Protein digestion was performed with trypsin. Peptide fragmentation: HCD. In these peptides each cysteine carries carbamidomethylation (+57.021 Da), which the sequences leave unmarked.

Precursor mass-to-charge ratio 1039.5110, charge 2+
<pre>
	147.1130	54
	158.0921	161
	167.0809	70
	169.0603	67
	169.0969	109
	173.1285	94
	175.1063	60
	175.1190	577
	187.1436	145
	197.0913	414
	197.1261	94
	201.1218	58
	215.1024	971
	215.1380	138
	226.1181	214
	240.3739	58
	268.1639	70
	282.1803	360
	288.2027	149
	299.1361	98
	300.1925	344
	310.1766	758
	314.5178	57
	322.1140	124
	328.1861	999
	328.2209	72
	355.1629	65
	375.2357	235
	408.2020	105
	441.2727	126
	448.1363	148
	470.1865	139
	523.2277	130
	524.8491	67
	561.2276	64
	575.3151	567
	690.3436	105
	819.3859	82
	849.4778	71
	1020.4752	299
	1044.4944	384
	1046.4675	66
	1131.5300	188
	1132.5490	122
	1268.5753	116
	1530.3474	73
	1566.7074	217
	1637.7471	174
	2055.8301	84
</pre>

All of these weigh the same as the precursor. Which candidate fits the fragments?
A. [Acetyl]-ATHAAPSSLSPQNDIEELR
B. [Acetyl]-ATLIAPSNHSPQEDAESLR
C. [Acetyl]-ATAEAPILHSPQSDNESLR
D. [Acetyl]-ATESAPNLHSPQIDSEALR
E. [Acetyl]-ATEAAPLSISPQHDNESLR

Answer: B
Series b and y, matched ions: 3 for A, 14 for B, 4 for C, 5 for D and 4 for E.

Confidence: high
Ions assigned: 175.1190 y1 | 288.2027 y2 | 375.2357 y3 | 575.3151 y5 | 690.3436 y6 | 819.3859 y7 | 1044.4944 y9 | 1131.5300 y10 | 1268.5753 y11 | 1566.7074 y14 | 1637.7471 y15 | 215.1024 b2 | 328.1861 b3 | 441.2727 b4 | 158.0921 y1-NH3 | 197.0913 b2-H2O | 310.1766 b3-H2O | 300.1925 a3 | 169.0969 internal AP | 173.1285 internal SL-CO | 187.1436 internal TL-CO | 201.1218 internal SL | 215.1380 internal TL | 226.1181 internal PQ | 282.1803 internal IAP | 299.1361 internal PSN | 328.2209 internal TLI | 355.1629 internal PQE | 470.1865 internal PQED | 523.2277 internal PSNHS